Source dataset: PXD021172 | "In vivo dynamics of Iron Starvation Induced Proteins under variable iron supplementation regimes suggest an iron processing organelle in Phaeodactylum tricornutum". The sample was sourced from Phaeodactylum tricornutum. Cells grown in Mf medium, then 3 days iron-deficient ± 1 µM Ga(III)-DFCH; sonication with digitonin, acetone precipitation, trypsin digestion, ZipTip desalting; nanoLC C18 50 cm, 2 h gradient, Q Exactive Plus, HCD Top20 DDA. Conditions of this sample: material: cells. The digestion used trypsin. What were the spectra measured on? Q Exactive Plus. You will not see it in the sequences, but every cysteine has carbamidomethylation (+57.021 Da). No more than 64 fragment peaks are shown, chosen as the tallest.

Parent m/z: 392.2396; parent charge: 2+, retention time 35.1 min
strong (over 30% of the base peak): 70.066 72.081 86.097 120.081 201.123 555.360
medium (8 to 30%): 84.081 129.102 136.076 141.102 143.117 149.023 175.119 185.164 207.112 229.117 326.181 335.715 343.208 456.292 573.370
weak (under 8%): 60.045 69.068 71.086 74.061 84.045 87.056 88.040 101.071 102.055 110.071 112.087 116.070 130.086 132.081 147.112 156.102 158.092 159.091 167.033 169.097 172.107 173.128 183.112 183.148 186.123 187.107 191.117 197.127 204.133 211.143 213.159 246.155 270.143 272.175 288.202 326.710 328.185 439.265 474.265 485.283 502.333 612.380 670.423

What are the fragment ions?
- 70.07: imm. P
- 72.08: imm. V
- 86.10: imm. L/I
- 88.04: a1
- 112.09: imm. R-NH3
- 141.10: int. PA-CO
- 158.09: y1-NH3
- 169.10: int. PA
- 175.12: y1
- 183.15: int. LP-CO
- 185.16: int. IV-CO
- 201.12: a2
- 211.14: int. LP
- 213.16: int. IV
- 229.12: b2
- 246.16: y2
- 326.18: y3-NH3
- 328.19: b3
- 343.21: y3
- 439.27: y4-NH3
- 456.29: y4
- 555.36: y5

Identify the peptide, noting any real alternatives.
DIVLPAR [0.99]

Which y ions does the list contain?
y1, y2, y3, y4 and y5.